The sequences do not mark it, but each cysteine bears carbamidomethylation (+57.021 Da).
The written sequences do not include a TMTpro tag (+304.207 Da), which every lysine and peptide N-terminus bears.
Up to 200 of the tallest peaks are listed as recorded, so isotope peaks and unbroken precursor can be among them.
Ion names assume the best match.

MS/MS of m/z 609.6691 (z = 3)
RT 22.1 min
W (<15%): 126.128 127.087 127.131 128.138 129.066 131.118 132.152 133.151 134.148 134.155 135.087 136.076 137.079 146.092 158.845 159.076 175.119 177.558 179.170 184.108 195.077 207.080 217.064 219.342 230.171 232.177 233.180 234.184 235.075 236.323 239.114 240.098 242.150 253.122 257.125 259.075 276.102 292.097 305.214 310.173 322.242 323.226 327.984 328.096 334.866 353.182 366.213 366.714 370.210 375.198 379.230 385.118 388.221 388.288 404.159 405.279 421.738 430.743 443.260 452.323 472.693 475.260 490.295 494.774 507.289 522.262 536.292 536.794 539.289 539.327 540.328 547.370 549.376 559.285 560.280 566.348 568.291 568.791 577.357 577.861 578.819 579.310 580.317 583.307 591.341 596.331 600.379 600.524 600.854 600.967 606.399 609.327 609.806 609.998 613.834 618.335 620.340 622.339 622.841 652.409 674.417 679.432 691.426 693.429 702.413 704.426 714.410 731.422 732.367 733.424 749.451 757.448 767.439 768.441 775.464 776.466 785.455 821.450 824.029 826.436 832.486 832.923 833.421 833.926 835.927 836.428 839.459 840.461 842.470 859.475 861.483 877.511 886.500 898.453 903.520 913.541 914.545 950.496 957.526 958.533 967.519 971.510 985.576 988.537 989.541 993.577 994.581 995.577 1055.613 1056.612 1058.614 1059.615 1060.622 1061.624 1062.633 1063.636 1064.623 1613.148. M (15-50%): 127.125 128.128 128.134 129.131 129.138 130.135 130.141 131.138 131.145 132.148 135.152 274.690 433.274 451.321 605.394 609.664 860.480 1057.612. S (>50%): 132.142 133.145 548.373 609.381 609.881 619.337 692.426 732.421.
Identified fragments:
y1 +K	451.321
y2 +P	548.373
y2++	274.690
y3 +G	605.394
y4 +S	692.426
y5 +M(ox)	839.459
y6 +Q	967.519
b1 +Q	433.274
b2 +G	490.295
b3 +E	619.337
b4 +L	732.421
b5 +Q	860.480
b6 +Q	988.537
y4-H2O	674.417
y5-CH4SO	775.464
y5-H2O	821.450
y6-CH4SO	903.520
y6-NH3	950.496
y6-H2O++	475.260
y7-H2O++	539.289
b4-H2O	714.410
b5-H2O	842.470
b6-NH3	971.510
a1	405.279
a3	591.341
a4	704.426
a5	832.486
int(M(ox)S-CO)	207.080
int(M(ox)S-H2O)	217.064
int(M(ox)S)	235.075
int(LQ)	242.150
int(QQ)	257.125
int(QM(ox))	276.102
int(M(ox)SG)	292.097
int(LQQ)	370.210
int(QQM(ox))	404.159
cleaved tag	305.214
tag reporter	126.128
tag reporter	127.125
tag reporter	127.131
tag reporter	128.128
tag reporter	128.134
tag reporter	128.138
tag reporter	129.131
tag reporter	129.138
tag reporter	130.135
tag reporter	130.141
tag reporter	131.138
tag reporter	131.145
tag reporter	132.142
tag reporter	132.148
tag reporter	132.152
tag reporter	133.145
tag reporter	133.151
tag reporter	134.148
tag reporter	134.155
tag reporter	135.152
y1 iso1	452.323
y2 iso1	549.376
y3 iso1	606.399
b3 iso1	620.340
y4 iso1	693.429
b4 iso1	733.424
y5-CH4SO iso1	776.466
y5 iso1	840.461
b5 iso1	861.483
b6 iso1	989.541
Suggested sequence: QGELQQM(ox)SGPK
Est. probability: 0.99
Modified residues: oxidation on M7; Chemical formula: C65[13C]14H133N17[15N]4O25S; Calculated mass: 1825.9853 Da; Precursor error: +0.1 ppm; Intensity explained: 63%; Bond coverage: 10 of 10; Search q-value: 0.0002; Protein's organism: Mus musculus

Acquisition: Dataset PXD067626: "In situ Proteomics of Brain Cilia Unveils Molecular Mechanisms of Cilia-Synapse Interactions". Sample species: Mus musculus. Experimental condition: extract: streptavidin-enriched biotinylated proteins; fraction: fraction 6. Enzyme used for proteolysis: trypsin. Fragmentation method: HCD.